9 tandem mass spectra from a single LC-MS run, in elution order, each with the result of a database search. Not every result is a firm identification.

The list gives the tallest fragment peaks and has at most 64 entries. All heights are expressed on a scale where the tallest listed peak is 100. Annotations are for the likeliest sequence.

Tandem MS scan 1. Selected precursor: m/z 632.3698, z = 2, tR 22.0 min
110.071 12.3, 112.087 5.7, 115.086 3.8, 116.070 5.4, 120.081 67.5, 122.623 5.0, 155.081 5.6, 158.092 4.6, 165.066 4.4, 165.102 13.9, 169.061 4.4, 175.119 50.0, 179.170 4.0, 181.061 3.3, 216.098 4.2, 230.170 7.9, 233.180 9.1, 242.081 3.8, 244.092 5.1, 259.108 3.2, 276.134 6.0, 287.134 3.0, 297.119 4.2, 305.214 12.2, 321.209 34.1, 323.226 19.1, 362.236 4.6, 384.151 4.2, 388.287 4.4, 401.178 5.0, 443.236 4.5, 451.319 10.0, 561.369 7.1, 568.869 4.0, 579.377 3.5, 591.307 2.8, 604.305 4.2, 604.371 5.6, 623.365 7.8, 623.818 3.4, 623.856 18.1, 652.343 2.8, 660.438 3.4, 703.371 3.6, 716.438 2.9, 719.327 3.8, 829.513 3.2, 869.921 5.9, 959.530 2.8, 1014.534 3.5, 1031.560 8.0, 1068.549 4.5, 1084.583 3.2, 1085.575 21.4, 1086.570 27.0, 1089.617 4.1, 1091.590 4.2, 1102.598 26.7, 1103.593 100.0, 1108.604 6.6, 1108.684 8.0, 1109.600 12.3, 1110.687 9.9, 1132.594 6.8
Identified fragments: y1+ (175.12); y5+ (604.31); y6+ (703.37); b2+ (561.37); b3+ (660.44); b7+ (1089.62); y1-NH3+ (158.09); y2-NH3+ (287.13); y3-NH3+ (401.18); b5-NH3+ (829.51); p-H2O++ (623.37); p-NH3++ (623.86); imm(R-NH3) (112.09); whole tag (305.21)
Top candidate: QK(tmtpro)VSVNER
Assignment confidence: 25%
Alternative assignments: something else (confidence 75%)

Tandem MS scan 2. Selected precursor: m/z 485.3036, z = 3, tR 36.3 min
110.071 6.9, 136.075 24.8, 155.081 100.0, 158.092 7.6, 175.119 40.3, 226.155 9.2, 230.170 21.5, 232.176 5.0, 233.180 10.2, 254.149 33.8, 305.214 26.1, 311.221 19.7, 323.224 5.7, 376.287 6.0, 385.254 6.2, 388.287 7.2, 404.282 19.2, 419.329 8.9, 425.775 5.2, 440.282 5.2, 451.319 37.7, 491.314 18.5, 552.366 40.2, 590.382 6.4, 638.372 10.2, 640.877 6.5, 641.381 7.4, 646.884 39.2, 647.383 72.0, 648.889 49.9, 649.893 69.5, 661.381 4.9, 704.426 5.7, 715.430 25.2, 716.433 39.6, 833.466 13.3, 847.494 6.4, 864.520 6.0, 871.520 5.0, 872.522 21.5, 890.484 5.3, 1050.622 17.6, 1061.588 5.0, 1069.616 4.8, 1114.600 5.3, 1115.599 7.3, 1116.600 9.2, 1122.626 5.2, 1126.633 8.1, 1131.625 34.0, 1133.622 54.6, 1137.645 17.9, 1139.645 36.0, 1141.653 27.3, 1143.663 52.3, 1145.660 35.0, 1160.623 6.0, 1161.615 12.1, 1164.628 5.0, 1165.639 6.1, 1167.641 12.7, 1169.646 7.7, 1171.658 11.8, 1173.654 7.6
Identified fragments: y1+ (175.12); y5+ (864.52); y7+ (1050.62); b1+ (404.28); b2+ (491.31); b3+ (590.38); b5+ (704.43); y1-NH3+ (158.09); a1+ (376.29); whole tag (305.21)
Top candidate: (tmtpro)-VSVGGE(me)K(tmtpro)R
Assignment confidence: 40%
Alternative assignments: something else (confidence 60%)

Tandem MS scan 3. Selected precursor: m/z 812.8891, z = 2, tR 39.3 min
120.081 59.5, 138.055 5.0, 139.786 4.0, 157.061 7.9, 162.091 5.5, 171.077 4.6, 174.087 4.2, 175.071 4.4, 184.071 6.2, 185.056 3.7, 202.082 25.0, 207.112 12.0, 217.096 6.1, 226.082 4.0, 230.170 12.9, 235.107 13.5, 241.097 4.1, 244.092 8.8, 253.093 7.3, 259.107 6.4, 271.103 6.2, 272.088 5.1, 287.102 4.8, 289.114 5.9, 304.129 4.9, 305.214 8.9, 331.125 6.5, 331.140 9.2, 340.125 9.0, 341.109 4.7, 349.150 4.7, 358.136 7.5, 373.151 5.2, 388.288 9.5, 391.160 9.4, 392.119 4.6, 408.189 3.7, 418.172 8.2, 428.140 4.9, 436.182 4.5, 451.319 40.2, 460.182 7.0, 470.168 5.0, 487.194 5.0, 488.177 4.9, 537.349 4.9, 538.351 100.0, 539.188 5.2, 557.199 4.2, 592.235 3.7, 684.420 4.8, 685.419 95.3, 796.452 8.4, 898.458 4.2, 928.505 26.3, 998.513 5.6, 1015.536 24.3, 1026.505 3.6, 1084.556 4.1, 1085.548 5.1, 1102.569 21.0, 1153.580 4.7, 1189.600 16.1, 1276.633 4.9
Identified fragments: y1+ (451.32); y2+ (538.35); y3+ (685.42); y5+ (928.51); y6+ (1015.54); y7+ (1102.57); y8+ (1189.60); y9+ (1276.63); b2+ (235.11); b3+ (349.15); b4+ (436.18); y4-H2O+ (796.45); y6-NH3+ (998.51); y7-H2O+ (1084.56); y7-NH3+ (1085.55); b2-H2O+ (217.10); b3-H2O+ (331.14); b4-H2O+ (418.17); b6-H2O+ (592.24); a2+ (207.11); a4+ (408.19); internal SS-H2O (157.06); internal SN-CO (174.09); internal SS (175.07); internal SN-H2O (184.07); internal SN (202.08); internal NE-H2O (226.08); internal NE (244.09); internal SNS-H2O (271.10); internal SNS (289.11); internal SNE (331.13); internal NEF-H2O (373.15); internal NEF (391.16); imm(F) (120.08); whole tag (305.21)
Top candidate: FSNSSSSNEFSK(tmtpro)
Assignment confidence: 99%

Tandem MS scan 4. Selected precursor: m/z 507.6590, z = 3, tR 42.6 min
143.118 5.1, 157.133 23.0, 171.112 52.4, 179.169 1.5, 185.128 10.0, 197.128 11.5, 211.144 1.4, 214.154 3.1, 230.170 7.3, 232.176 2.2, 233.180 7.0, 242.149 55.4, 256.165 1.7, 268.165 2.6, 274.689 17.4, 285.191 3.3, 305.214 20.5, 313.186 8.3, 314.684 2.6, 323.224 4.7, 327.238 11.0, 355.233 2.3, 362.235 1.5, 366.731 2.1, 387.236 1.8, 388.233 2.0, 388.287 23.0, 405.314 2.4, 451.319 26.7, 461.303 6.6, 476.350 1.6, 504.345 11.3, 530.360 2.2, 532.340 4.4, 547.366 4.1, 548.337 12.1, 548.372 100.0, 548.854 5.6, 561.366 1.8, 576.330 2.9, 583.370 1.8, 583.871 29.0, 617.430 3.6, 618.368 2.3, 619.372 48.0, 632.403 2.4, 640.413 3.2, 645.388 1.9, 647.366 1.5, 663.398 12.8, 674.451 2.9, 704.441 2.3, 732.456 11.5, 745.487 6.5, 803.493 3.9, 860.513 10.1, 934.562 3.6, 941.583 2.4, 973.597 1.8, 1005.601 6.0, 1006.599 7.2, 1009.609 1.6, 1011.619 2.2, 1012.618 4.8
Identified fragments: y1+ (451.32); y2+ (548.37); y2++ (274.69); y3+ (663.40); y5++ (583.87); y6++ (640.41); y8++ (704.44); b2+ (171.11); b3+ (242.15); b4+ (355.23); b7+ (973.60); y2-H2O+ (530.36); y3-H2O+ (645.39); a2+ (143.12); a3+ (214.15); a4+ (327.24); internal AI-CO (157.13); internal AI (185.13); internal AIA (256.17); internal GAIA (313.19); internal AK(tmtpro)-CO (476.35); internal AK(tmtpro) (504.35); internal K(tmtpro)D (548.34); internal IAK(tmtpro) (617.43); internal AK(tmtpro)D (619.37); internal IAK(tmtpro)D (732.46); whole tag (305.21)
Top candidate: LGAIAK(tmtpro)DPK(tmtpro)
Assignment confidence: 99%

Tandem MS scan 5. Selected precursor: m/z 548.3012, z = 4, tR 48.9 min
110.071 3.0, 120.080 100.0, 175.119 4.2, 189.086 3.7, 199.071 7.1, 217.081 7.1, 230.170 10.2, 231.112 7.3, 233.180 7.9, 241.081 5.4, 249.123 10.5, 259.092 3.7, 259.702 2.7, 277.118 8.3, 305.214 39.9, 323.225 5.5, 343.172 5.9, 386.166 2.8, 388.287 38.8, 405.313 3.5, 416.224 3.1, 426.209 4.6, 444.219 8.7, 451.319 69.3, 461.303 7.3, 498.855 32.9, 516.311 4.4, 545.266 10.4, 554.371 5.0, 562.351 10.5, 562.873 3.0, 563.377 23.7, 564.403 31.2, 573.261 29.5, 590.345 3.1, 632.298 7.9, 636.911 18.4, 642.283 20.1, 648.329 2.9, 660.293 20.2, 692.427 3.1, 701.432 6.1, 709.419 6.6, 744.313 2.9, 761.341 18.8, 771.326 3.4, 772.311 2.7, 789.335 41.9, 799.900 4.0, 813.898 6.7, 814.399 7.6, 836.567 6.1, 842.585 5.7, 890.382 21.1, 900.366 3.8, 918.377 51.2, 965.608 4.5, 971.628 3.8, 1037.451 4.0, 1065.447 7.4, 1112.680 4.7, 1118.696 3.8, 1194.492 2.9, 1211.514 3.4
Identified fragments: y1+ (451.32); y2+ (564.40); y3++ (498.86); y4++ (563.38); y5++ (636.91); y6++ (701.43); b3+ (343.17); b4+ (444.22); b5+ (573.26); b6+ (660.29); b7+ (789.34); b8+ (918.38); b9+ (1065.45); b10+ (1194.49); b11++ (813.90); y4-H2O++ (554.37); y6-H2O++ (692.43); b4-H2O+ (426.21); b6-H2O+ (642.28); b7-H2O+ (771.33); b7-NH3+ (772.31); b7-H2O++ (386.17); b8-H2O+ (900.37); a4+ (416.22); a5+ (545.27); a6+ (632.30); a7+ (761.34); a8+ (890.38); a9+ (1037.45); internal ES-CO (189.09); internal ES-H2O (199.07); internal ES (217.08); internal EE-H2O (241.08); internal EF-CO (249.12); internal EE (259.09); internal EF (277.12); internal EK(tmtpro) (562.35); internal FEK(tmtpro) (709.42); imm(F) (120.08); whole tag (305.21); b11++ 13C (814.40)
Top candidate: RGETESEEFEK(tmtpro)LK(tmtpro)
Assignment confidence: 99%

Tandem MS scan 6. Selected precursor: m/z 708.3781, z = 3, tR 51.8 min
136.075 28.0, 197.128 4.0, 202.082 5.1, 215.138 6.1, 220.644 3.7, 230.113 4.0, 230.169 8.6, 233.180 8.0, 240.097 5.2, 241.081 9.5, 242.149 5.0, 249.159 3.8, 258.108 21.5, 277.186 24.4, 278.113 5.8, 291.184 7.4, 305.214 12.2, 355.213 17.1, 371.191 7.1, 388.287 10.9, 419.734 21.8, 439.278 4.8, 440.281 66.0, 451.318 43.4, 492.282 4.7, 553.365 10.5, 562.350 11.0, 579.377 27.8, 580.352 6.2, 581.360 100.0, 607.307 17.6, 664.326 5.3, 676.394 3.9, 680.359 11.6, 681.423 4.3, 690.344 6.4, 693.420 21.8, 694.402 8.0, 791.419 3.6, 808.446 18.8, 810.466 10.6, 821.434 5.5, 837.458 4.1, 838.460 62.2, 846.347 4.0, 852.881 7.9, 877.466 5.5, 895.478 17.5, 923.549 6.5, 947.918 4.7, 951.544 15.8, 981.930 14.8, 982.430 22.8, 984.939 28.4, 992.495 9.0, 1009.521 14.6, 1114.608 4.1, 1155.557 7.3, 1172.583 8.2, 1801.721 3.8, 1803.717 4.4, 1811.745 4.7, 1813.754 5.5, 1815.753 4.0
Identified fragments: y1+ (451.32); y2+ (579.38); y3+ (693.42); y4+ (808.45); y5+ (895.48); y6+ (1009.52); y7+ (1172.58); b2+ (581.36); b4+ (838.46); b5+ (951.54); b6+ (1114.61); y2-NH3+ (562.35); y3-NH3+ (676.39); y4-NH3+ (791.42); y5-H2O+ (877.47); y6-NH3+ (992.50); y7-NH3+ (1155.56); b4-NH3+ (821.43); a1+ (440.28); a2+ (553.37); a3+ (681.42); a4+ (810.47); a5+ (923.55); internal NS (202.08); internal QE-CO (230.11); internal QE-H2O (240.10); internal LQ (242.15); internal QE (258.11); internal YN (278.11); internal LQE (371.19); imm(Y) (136.08); whole tag (305.21)
Top candidate: (tmtpro)-YLQEIYNSN(deam)NQK(tmtpro)
Assignment confidence: 90%
Alternative assignments: (tmtpro)-YLQEIYNSNN(deam)QK(tmtpro) (confidence 10%)

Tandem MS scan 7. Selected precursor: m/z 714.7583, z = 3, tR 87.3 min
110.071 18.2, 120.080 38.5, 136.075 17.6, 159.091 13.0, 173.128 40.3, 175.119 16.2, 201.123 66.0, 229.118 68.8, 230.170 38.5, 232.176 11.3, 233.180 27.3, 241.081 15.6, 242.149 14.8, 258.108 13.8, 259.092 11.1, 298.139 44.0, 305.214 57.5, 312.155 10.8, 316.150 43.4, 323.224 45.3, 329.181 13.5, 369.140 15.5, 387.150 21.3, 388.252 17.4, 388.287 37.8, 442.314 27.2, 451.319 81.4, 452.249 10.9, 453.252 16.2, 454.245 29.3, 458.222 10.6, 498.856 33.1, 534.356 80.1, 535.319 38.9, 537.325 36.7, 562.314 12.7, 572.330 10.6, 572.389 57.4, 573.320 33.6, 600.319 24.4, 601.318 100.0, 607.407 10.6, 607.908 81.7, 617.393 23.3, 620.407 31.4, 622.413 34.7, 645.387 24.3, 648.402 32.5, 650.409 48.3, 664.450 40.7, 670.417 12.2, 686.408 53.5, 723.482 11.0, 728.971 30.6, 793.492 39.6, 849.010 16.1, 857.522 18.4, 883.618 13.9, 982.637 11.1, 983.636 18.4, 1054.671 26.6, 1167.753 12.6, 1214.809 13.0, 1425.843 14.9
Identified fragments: y1+ (451.32); y2+ (883.62); y2++ (442.31); y3++ (498.86); y4++ (572.39); y5+ (1214.81); y5++ (607.91); y6++ (664.45); y7++ (728.97); y8++ (793.49); y9++ (857.52); b2+ (229.12); b3+ (316.15); y9-NH3++ (849.01); b3-H2O+ (298.14); a2+ (201.12); internal SLQ (329.18); internal QEE-H2O (369.14); internal QEE (387.15); internal ESLQ (458.22); imm(F) (120.08); whole tag (305.21)
Top candidate: VESLQEEIAFLK(tmtpro)K(tmtpro)
Assignment confidence: 99%

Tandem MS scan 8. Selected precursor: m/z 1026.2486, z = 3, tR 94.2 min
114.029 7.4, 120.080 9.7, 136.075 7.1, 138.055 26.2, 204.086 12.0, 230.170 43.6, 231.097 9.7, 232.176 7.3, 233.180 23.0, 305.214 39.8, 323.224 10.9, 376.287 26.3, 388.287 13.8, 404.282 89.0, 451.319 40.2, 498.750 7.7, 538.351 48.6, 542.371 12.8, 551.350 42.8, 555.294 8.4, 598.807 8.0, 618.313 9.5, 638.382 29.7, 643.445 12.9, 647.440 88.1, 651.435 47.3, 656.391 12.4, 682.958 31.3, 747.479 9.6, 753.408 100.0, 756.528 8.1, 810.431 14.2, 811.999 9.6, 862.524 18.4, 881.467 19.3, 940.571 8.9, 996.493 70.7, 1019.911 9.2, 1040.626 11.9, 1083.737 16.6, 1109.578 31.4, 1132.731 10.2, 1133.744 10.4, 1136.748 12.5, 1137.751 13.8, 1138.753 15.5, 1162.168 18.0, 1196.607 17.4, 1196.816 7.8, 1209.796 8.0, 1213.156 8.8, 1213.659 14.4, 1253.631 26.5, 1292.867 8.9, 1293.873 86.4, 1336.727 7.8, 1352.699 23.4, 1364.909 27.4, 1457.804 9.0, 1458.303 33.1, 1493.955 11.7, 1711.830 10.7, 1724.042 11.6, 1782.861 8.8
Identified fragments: y1+ (451.32); y2+ (538.35); y3+ (651.44); y4+ (1083.74); y4++ (542.37); y5+ (1196.82); y6+ (1293.87); y6++ (647.44); y7+ (1364.91); y7++ (682.96); y8+ (1493.96); y8++ (747.48); y9++ (812.00); y10+ (1724.04); y10++ (862.52); y12++ (940.57); y14++ (1040.63); y17++ (1162.17); y20++ (1336.73); b1+ (404.28); b2+ (551.35); b3+ (638.38); b4+ (753.41); b5+ (810.43); b6+ (881.47); b7+ (996.49); b8+ (1109.58); b9+ (1196.61); b10+ (1253.63); b11+ (1352.70); b14+ (1711.83); b15+ (1782.86); b18++ (1213.16); a1+ (376.29); p-H2O+++ (1019.91); internal TE (231.10); internal PLK(tmtpro) (643.45); internal PLK(tmtpro)L (756.53); imm(F) (120.08); whole tag (305.21); b18++ 13C (1213.66)
Top candidate: (tmtpro)-VFSN(deam)GADLSGVTEEAPLK(tmtpro)LSK(tmtpro) with an M+1 precursor
Assignment confidence: 90%

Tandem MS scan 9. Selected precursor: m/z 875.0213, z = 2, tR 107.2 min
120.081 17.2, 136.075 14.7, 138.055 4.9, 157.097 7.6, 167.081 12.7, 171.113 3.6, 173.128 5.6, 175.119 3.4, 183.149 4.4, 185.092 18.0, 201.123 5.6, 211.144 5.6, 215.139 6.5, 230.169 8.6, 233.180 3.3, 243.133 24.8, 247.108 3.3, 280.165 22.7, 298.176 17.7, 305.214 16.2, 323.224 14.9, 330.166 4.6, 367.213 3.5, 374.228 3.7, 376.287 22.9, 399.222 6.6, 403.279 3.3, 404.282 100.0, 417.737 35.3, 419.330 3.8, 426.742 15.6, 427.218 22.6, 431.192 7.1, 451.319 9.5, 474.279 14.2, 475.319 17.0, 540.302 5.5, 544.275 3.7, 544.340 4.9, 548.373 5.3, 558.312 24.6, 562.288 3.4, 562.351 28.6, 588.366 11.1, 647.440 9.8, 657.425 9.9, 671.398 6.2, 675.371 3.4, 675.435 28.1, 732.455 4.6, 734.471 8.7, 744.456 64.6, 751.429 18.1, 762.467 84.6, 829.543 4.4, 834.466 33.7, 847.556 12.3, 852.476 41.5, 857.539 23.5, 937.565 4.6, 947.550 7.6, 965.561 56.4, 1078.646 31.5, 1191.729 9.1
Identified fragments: y3+ (374.23); y5+ (558.31); y6+ (671.40); b1+ (404.28); b3+ (588.37); b4+ (751.43); b5+ (852.48); b6+ (965.56); b7+ (1078.65); b8+ (1191.73); y2-H2O+ (243.13); y5-H2O+ (540.30); b5-H2O+ (834.47); b6-H2O+ (947.55); a1+ (376.29); a6+ (937.57); internal LPS-H2O (280.17); internal LPS (298.18); internal SLE (330.17); internal PSLE (427.22); internal PSYTL (562.29); internal PSYTLI (675.37); imm(Y) (136.08); whole tag (305.21)
Top candidate: (tmtpro)-VPSYTLILPSLEL
Assignment confidence: 99%

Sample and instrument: The analysed material came from Homo sapiens. Cleaved with trypsin. Run on Orbitrap Exploris 480, fragmented with HCD.